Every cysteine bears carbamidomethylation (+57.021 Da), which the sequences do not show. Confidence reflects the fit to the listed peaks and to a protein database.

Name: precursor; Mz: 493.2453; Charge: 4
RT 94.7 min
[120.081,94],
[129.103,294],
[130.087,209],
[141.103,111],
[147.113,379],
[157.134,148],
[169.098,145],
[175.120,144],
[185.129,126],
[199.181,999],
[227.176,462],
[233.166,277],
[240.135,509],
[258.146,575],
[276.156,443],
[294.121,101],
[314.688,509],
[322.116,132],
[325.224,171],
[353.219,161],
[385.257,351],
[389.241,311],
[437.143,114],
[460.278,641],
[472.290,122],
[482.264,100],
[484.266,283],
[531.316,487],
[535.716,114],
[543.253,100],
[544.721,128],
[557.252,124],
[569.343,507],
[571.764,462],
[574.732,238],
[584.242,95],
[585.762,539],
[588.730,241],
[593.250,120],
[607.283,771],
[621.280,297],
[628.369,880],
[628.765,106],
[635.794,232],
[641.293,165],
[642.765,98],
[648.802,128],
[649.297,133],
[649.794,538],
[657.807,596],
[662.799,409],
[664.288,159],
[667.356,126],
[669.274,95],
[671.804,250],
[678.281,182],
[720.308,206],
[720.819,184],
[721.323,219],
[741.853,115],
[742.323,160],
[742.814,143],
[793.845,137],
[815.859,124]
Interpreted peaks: {"147.113": "y1", "276.156": "y2", "389.241": "y3", "460.278": "y4", "531.316": "y5", "628.369": "y6", "314.688": "y6(2+)", "742.323": "y15(2+)", "815.859": "y16(2+)", "227.176": "b2", "129.103": "y1-H2O", "130.087": "y1-NH3", "258.146": "y2-H2O", "484.266": "y10-H2O(2+)", "199.181": "a2", "240.135": "int(PAA)", "353.219": "int(PAAI)", "482.264": "int(PAAIE)", "120.081": "Imm-F"}
Peptide call: LLLFSDGNSQGATPAAIEK plus a calcium ion in place of two protons (+37.947 Da), site not determined [probable, 90%]
From protein: Collagen alpha-1(VI) chain (COL6A1, P12109)
Protein's organism: Homo sapiens

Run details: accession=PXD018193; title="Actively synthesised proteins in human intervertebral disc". Species sampled: Homo sapiens. Disc explants cultured 7 days in hypoxia with Arg6/Lys4 SILAC medium; pulverised, GuHCl extraction, ethanol precipitation, TCEP/iodoacetamide, Trypsin/LysC digestion; nanoLC C18 50 cm, Orbitrap Fusion Lumos positive DDA HCD. Sample conditions: material: annulus fibrosus; clinical group: adolescent idiopathic scoliosis (young, non-degenerated); treatment: ex vivo explant culture with heavy arginine and lysine in hypoxia (1% oxygen); time: 7 days; medium: arginine- and lysine-free alpha-MEM with 10% dialysed FBS, Arg6 and Lys4. Enzyme used for proteolysis: trypsin. Which instrument and fragmentation? Orbitrap Fusion Lumos and HCD.